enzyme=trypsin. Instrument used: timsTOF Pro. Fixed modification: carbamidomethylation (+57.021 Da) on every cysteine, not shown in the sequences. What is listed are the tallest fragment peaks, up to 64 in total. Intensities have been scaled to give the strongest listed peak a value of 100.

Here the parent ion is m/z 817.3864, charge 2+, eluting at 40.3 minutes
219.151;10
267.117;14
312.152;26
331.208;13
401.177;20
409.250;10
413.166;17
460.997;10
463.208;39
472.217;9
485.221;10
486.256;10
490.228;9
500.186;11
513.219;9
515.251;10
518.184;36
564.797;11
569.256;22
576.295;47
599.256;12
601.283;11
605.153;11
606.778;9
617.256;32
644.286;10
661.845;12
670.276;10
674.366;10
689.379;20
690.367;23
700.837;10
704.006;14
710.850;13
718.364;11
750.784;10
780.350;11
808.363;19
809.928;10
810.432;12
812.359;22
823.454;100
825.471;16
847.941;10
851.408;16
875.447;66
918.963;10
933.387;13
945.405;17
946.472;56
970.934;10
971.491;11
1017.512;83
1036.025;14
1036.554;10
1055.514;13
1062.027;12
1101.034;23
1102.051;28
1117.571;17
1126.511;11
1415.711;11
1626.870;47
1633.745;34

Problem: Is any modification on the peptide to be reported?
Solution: No, there is none to report.

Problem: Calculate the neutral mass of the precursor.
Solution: 1632.758 Da. Working: subtract the proton mass 1.00728 from the m/z, then multiply by 2.

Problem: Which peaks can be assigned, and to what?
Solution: 463.208 is y3 | 472.217 is int WDVA | 500.186 is b4-18 | 518.184 is b4 | 576.295 is y4 | 599.256 is b5-18 | 617.256 is b5 | 670.276 is b6-18 | 689.379 is y5 | 700.837 is y12-17^2+ | 812.359 is b8-18 | 875.447 is y7 | 945.405 is b9 | 946.472 is y8 | 1017.512 is y9

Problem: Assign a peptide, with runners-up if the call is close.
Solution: SEWDVAAADLICQR
Match confidence: confident, 99%